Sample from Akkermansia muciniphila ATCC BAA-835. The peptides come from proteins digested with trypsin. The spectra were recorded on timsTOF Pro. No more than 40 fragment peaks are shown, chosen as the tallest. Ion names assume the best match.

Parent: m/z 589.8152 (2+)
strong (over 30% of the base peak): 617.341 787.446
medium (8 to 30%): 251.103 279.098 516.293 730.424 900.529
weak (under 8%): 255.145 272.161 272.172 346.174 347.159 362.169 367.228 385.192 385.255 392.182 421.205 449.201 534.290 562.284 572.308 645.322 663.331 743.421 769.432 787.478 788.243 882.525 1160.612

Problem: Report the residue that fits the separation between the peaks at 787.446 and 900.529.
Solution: A gap of 113.083 fits leucine or isoleucine (L/I), residue mass 113.084.

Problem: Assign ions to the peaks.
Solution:
m/z 272.172: y2
m/z 385.255: y3
m/z 516.293: y4
m/z 617.341: y5
m/z 730.424: y6
m/z 787.446: y7
m/z 900.529: y8
m/z 279.098: b2
m/z 392.182: b3
m/z 449.201: b4
m/z 562.284: b5
m/z 663.331: b6
m/z 255.145: y2-NH3
m/z 769.432: y7-H2O
m/z 882.525: y8-H2O
m/z 645.322: b6-H2O
m/z 251.103: a2
m/z 421.205: a4
m/z 534.290: a5
m/z 272.161: GLT internal

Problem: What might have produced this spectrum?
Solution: DYIGLTMLPR 99%

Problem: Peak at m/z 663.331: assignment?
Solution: What appears at m/z 663.331 is b6, namely the first 6 residues (DYIGLT), charge 1+.

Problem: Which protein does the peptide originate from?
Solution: Small ribosomal subunit protein uS14 (rpsN, B2UP25), residues 32 to 41.

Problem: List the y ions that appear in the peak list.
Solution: y2, y3, y4, y5, y6, y7 and y8.